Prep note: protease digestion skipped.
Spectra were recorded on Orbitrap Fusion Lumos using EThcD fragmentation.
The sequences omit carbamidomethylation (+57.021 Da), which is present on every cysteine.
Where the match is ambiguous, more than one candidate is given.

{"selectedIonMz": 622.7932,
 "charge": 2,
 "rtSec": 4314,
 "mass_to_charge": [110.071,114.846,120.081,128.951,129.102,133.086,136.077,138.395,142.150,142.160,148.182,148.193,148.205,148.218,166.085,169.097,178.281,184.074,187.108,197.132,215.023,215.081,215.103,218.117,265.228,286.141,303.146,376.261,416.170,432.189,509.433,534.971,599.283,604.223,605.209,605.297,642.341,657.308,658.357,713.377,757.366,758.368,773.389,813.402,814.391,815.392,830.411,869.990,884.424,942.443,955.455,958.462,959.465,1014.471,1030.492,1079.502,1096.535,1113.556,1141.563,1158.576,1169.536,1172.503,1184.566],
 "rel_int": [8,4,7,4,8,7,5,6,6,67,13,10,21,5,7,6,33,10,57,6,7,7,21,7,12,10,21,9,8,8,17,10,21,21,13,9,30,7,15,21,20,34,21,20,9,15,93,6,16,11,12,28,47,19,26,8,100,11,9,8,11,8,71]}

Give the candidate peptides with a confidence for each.
DVAEGDLIEHF (prob. 99%)

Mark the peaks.
  166.085 y1
  303.146 y2
  432.189 y3
  658.357 y5
  773.389 y6
  830.411 y7
  959.465 y8
  1030.492 y9
  416.170 z3
  642.341 z5
  757.366 z6
  814.391 z7
  1014.471 z9
  215.103 b2
  286.141 b3
  813.402 b8
  942.443 b9
  1079.502 b10
  1096.535 c10
  815.392 z7+H
  958.462 c9-H
  187.108 a2
  110.071 H immonium
  120.081 F immonium